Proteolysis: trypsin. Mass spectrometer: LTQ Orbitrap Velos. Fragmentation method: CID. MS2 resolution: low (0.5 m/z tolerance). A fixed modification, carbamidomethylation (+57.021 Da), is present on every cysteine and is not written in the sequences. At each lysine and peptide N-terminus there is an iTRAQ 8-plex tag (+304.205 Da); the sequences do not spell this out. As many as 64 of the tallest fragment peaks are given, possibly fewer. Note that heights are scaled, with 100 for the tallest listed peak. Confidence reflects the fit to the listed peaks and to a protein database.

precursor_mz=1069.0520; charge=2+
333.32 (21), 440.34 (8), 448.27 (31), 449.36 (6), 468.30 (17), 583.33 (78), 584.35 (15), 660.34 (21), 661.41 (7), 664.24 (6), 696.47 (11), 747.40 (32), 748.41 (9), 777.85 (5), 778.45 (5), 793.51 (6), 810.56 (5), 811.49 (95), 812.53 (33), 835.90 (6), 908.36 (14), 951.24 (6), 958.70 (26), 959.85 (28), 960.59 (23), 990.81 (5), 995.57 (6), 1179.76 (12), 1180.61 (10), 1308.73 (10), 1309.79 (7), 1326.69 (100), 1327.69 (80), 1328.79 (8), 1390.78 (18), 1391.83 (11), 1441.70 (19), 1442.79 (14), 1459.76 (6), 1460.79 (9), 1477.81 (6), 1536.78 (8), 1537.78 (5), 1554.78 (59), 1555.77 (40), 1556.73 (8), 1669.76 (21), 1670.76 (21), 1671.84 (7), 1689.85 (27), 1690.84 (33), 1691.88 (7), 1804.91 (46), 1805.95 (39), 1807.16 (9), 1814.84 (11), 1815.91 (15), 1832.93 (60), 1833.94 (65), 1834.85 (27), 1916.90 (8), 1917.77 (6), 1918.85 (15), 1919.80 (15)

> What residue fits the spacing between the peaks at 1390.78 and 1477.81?
The residue mass of serine (S) is 87.03, which matches the gap of 87.03.

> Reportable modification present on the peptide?
Nope.

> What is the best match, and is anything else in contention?
* YDLDFKSPDDASR	very high

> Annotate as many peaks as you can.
[(333.32, "y3"), (448.27, "y4"), (660.34, "y6"), (747.40, "y7"), (1179.76, "y8"), (1326.69, "y9"), (1441.70, "y10"), (1554.78, "y11"), (777.85, "y11(2+)"), (1669.76, "y12"), (835.90, "y12(2+)"), (468.30, "b1"), (583.33, "b2"), (696.47, "b3"), (811.49, "b4"), (1390.78, "b6"), (1477.81, "b7"), (1689.85, "b9"), (1804.91, "b10"), (1308.73, "y9-H2O"), (1536.78, "y11-H2O"), (793.51, "b4-H2O"), (1459.76, "b7-H2O"), (1460.79, "b7-NH3"), (440.34, "a1"), (449.36, "y4 isotope"), (584.35, "b2 isotope"), (661.41, "y6 isotope"), (748.41, "y7 isotope"), (812.53, "b4 isotope"), (1180.61, "y8 isotope"), (1309.79, "y9-H2O isotope"), (1327.69, "y9 isotope"), (1391.83, "b6 isotope"), (1442.79, "y10 isotope"), (1555.77, "y11 isotope"), (1670.76, "y12 isotope"), (1690.84, "b9 isotope"), (1805.95, "b10 isotope")]

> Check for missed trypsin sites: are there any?
Count: 1. Location: after K6.

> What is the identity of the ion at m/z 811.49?
m/z 811.49, ion b4, the first 4 residues (YDLD), charge 1+.

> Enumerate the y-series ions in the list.
y3, y4, y6, y7, y8, y9, y10, y11 and y12.

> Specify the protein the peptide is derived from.
Alpha-enolase (Eno1, P04764, Rattus norvegicus), residues 257 to 269; number of other genes with the same peptide: 2.